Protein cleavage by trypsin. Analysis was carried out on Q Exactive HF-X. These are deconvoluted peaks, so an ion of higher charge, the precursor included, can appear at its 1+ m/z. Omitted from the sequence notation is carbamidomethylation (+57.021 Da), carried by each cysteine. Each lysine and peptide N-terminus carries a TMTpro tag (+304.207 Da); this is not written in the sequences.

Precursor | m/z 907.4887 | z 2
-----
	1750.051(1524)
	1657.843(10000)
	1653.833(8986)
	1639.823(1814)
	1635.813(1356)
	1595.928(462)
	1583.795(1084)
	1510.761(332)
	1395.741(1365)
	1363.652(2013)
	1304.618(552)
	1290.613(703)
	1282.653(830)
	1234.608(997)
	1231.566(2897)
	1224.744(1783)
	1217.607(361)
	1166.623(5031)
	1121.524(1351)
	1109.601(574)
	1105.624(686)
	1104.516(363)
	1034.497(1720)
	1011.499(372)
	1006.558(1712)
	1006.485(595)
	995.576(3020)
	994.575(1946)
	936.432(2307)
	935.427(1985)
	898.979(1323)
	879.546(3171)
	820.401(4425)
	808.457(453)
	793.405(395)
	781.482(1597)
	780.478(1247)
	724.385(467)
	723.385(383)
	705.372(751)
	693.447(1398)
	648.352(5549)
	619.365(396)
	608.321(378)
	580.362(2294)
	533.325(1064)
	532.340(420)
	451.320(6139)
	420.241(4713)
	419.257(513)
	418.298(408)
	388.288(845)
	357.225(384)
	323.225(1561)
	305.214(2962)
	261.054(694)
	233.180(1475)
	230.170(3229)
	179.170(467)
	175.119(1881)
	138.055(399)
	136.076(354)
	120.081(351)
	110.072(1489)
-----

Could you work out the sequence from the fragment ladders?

For the precursor at m/z 907.4887 in charge state 2+, the neutral mass is 1812.963 Da.

y series from the C-terminal end, starting value H2O + H+ (19.018):
y1 451.320: +432.302 = K(+304.21)
y2 580.362: +129.042 = E
y3 693.447: +113.085 = L/I
y4 780.478: +87.031 = S
y5 879.546: +99.068 = V
y6 994.575: +115.029 = D
y7 1109.601: +115.026 = maybe D
y8 1166.623: +57.022 = G
From the final y ion to the full peptide (MH+): 647.35 = an unread stretch

b ladder (N-terminus first), start = proton (1.007):
b1 420.241: +419.234 = D with the terminal +304.21
b2 533.325: +113.084 = L/I
b3 648.352: +115.027 = D
b4 705.372: +57.020 = G
b5 820.401: +115.029 = maybe D
b6 935.427: +115.026 = D
b7 1034.497: +99.070 = V
b8 1121.524: +87.027 = S
b9 1234.608: +113.084 = L/I
b10 1363.652: +129.044 = E
From: last b ion; to: whole peptide (MH+ - H2O); difference: 432.31 = K(+304.21)

What the steps support is DLDG[115.029]DVSLEK; they leave the rest open. I and L are not distinguished.

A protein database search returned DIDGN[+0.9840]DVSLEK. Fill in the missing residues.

N[+0.9840] weighs 115.027, for the gap of 115.029.
The peptide's calculated mass is 1812.960 Da.

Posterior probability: 0.99
Peak annotations: 305.21 cleaved tag; 420.24 b1; 451.32 y1; 533.33 b2; 580.36 y2; 648.35 b3; 693.45 y3; 705.37 b4; 780.48 y4; 820.40 b5; 879.55 y5; 898.98 parent-NH3^2; 935.43 b6; 936.43 b6+i; 994.58 y6; 1034.50 b7; 1109.60 y7; 1121.52 b8; 1166.62 y8; 1234.61 b9; 1363.65 b10